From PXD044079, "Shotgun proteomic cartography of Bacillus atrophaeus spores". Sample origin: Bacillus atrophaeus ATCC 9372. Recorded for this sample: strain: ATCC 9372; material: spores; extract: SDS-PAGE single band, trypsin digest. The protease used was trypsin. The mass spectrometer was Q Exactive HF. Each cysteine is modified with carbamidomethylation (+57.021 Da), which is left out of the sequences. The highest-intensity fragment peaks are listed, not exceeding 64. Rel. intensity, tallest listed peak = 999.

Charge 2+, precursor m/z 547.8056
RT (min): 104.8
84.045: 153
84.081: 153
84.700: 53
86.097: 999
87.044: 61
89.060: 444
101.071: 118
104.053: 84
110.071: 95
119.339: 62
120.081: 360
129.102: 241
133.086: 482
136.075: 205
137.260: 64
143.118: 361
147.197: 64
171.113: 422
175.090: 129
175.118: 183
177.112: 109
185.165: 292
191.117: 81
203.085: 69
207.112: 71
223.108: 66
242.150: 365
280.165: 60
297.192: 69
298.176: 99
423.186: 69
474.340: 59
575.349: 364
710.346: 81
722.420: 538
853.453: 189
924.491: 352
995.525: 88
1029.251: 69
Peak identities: 175.118 = y(1) +R, 575.349 = y(5), 722.420 = y(6) +F, 853.453 = y(7) +M, 924.491 = y(8) +A, 995.525 = y(9) +A, 171.113 = b(2) +VA, 242.150 = b(3) +A, 143.118 = a(2), 175.090 = internal-AM-CO, 203.085 = internal-AM, 86.097 = immonium L/I, 104.053 = immonium M, 120.081 = immonium F
Sequence: VAAMFSILSR, probability 99%
Mods: none; Precursor mass error: +1.1 ppm; Share of listed intensity explained: 58%; Backbone bonds with an ion: 6 of 9; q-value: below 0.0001; Protein: Serine protein kinase (BATR1942_02085, A0ABM5LUF4); Location: 354-363; Observed mass: 1093.597 Da